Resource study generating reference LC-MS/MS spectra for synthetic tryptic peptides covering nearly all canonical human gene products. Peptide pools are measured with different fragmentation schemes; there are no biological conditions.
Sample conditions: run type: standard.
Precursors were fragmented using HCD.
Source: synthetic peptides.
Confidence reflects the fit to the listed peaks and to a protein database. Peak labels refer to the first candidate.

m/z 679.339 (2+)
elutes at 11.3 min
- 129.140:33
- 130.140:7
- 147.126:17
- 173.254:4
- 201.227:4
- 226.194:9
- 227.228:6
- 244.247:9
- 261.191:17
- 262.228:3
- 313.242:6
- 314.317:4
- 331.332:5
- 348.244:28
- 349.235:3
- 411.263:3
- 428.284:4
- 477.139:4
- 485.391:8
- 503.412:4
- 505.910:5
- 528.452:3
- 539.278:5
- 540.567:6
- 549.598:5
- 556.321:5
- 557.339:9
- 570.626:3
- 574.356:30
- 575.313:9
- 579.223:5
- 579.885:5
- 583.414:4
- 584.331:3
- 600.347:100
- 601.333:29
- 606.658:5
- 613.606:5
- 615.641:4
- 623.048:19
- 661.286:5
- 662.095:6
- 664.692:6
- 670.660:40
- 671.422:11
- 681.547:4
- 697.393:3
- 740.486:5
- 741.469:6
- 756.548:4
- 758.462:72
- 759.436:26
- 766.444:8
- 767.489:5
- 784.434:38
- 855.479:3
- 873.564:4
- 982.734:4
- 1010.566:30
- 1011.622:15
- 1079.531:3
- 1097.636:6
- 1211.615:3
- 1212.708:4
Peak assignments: 1079.531 b10-H2O
Sequence: ISQRDPSPESNK
Assignment confidence: 0.60
Competing matches: none found
Observed mass: 1356.663 Da